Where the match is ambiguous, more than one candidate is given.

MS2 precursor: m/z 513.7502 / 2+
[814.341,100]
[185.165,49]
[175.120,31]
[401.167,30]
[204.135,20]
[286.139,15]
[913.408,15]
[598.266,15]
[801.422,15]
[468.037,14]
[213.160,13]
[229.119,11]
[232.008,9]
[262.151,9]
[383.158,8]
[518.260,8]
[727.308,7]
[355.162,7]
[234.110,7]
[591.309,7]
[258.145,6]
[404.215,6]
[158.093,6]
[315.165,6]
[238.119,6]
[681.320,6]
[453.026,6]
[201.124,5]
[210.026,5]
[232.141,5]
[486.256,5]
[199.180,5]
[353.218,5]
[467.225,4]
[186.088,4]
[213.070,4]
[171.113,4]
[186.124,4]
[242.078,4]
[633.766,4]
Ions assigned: y1 at 175.120, y3 at 467.225, y4 at 598.266, y5 at 727.308, y6 at 814.341, y7 at 913.408, b2 at 213.160, y1-NH3 at 158.093, a2 at 185.165
Match: IVSEMYER
Reliability: 0.99
Other candidates: none
Mass error: +0.6 ppm; Share of listed intensity explained: 49%; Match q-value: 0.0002; Observed mass: 1025.486 Da

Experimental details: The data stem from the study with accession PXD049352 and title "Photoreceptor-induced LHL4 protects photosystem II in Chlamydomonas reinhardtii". Species of origin: Chlamydomonas reinhardtii. Protease for the digest: trypsin. These spectra were measured on Orbitrap Exploris 480.